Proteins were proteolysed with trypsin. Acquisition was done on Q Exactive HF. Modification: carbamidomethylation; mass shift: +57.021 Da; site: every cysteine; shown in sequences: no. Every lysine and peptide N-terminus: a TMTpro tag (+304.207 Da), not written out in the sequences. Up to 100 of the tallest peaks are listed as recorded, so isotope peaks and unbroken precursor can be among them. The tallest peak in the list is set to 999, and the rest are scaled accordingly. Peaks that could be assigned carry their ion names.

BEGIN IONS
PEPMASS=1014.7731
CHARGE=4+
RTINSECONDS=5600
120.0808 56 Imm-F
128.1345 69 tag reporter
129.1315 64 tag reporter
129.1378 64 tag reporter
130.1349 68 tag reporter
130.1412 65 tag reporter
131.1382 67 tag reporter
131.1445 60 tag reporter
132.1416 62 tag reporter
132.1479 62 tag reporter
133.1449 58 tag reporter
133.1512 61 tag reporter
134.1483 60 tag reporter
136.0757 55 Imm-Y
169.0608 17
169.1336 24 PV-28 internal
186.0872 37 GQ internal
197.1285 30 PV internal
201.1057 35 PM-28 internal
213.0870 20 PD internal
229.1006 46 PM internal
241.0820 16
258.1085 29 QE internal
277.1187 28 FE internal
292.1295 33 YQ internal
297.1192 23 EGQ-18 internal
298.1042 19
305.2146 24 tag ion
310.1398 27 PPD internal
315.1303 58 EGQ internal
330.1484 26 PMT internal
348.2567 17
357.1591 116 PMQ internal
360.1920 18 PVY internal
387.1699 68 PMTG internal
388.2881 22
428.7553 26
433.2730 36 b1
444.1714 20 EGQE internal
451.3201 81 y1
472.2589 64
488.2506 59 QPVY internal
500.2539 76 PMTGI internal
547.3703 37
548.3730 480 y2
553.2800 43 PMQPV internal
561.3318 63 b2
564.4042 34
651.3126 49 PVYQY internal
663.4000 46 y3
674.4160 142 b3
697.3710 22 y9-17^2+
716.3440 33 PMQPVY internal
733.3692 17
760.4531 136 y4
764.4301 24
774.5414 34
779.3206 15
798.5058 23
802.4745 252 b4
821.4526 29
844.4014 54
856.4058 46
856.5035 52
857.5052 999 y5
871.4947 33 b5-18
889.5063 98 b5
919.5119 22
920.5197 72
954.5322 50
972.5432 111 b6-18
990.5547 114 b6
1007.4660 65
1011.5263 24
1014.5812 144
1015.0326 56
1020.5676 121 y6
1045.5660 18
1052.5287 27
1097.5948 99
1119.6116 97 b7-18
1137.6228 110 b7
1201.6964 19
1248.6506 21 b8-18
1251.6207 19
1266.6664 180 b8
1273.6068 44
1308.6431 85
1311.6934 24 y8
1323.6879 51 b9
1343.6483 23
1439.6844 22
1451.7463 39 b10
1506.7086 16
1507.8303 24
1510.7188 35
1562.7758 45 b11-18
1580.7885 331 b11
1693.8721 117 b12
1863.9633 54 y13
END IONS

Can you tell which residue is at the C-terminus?
K = lysine.

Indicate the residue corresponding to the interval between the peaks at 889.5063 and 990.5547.
A gap of 101.0484 fits threonine (T), residue mass 101.0477.

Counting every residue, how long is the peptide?
Residues: 30.

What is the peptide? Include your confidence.
* QQLQSTFEGQEIPMTGIPMQPVYQYPPDPK	99%
Another precursor seems to contribute: VSCLGVTDDGM[Oxidation]AVATGSWDSFLK [z=3] - 564.4042 y2; 764.4301 b4; 798.5058 y4; 821.4526 b5; 920.5197 b6; 1251.6207 b9; 1308.6431 b10